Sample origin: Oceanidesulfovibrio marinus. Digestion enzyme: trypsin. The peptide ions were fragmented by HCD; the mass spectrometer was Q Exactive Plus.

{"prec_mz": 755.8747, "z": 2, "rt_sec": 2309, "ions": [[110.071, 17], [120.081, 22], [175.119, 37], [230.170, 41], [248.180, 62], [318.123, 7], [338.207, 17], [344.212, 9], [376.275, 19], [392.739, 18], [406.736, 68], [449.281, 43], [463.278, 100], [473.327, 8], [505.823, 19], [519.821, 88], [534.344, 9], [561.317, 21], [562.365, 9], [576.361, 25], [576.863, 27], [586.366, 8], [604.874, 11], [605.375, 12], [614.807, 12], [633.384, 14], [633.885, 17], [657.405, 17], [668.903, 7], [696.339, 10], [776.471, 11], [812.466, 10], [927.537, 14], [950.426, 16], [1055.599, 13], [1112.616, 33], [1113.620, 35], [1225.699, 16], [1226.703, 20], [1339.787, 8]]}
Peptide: [TMT6plex]-NMTMQDILC[Carbamidomethyl]R - 0.65
Peaks accounted for: [(175.119, "y1"), (561.317, "y4"), (344.212, "b1"), (950.426, "b6"), (318.123, "y2-NH3"), (230.170, "whole tag")]